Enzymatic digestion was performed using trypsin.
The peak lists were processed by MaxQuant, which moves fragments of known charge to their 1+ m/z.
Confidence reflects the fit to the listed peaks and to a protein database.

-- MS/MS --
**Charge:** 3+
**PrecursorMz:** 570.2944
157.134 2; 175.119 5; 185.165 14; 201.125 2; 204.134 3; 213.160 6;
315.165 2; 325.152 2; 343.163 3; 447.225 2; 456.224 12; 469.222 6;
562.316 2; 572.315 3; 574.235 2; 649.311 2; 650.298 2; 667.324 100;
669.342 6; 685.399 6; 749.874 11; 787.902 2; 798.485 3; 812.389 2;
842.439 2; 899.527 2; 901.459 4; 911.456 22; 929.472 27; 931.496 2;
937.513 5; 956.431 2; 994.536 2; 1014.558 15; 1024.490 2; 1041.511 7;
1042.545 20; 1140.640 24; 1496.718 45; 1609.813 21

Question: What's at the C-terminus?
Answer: Arginine (R)

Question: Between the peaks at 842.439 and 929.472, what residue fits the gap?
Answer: The distance between the peaks is 87.033, which fits the residue mass of serine (S), 87.032.

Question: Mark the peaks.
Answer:
175.119  y1
469.222  y3
667.324  y5
1041.511  y9
1496.718  y13
1609.813  y14
213.160  b2
842.439  b8
929.472  b9
1042.545  b10
649.311  y5-H2O
650.298  y5-NH3
1024.490  y9-NH3
911.456  b9-H2O
185.165  a2
1014.558  a10
201.125  int. LS
456.224  int. SRPN[Deamidated]

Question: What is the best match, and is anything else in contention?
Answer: VLSRPN[Deamidated]SSSLPTMYR (fairly confident)

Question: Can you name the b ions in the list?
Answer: b2, b8, b9 and b10.

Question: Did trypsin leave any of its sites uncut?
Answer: No missed cleavages.

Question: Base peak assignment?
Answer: m/z 667.324 is y5: the last 5 residues (PTMYR), charge 1+.

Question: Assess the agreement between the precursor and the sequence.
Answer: The m/z should be 570.2944 in theory, so the error is 0.0 ppm.